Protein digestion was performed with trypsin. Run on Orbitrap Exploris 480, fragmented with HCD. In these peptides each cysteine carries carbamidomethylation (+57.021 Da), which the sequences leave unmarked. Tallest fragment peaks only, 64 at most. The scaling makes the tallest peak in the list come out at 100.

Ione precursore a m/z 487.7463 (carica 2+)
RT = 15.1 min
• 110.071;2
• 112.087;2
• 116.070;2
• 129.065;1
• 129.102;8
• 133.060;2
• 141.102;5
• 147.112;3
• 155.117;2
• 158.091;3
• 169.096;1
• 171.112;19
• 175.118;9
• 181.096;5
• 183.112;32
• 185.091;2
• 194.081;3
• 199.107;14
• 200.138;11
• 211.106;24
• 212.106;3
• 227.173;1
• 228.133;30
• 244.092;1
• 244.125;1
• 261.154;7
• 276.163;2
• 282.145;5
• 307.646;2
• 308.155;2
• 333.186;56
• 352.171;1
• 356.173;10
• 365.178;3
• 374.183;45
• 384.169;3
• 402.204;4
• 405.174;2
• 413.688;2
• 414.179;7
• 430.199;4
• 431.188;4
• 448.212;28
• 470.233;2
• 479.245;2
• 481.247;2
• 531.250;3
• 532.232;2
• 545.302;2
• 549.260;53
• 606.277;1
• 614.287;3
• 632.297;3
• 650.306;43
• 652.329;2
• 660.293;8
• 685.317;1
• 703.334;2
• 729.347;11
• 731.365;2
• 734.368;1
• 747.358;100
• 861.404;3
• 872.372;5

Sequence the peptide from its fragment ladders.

For the precursor at m/z 487.7463 in charge state 2+, the neutral mass is 973.478 Da.

The y ladder begins at 19.018 (water plus a proton) and is read from the C-terminus:
y1 175.118: +156.100 = R
y2 276.163: +101.045 = T
y3 333.186: +57.023 = G
y4 448.212: +115.026 = possibly D
y5 549.260: +101.048 = T
y6 650.306: +101.046 = T
y7 747.358: +97.052 = P
y8 861.404: +114.046 = N
MH+ exceeds the last y ion by 113.08, corresponding to L/I

These steps get as far as LNPTT[gap 115.026]GTR, leaving the gaps open. Read L as L or I.

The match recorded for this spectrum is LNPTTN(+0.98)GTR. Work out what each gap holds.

N(+0.98) accounts for the 115.026 gap (calc. 115.027).
The peptide's calculated mass is 973.483 Da.

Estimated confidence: firm, 99%
Peak assignments:
ion	m/z
y1	175.118
y2	276.163
y3	333.186
y4	448.212
y5	549.260
y6	650.306
y7	747.358
y7(2+)	374.183
y8	861.404
b2	228.133
y1-17	158.091
y4-18	430.199
y4-17	431.188
y5-18	531.250
y5-17	532.232
y6-18	632.297
y7-18	729.347
y7-18(2+)	365.178
b2-17	211.106
b3-17	308.155
a2	200.138
internal PT-28	171.112
internal PT-18	181.096
internal PT	199.107
immonium R-17	112.087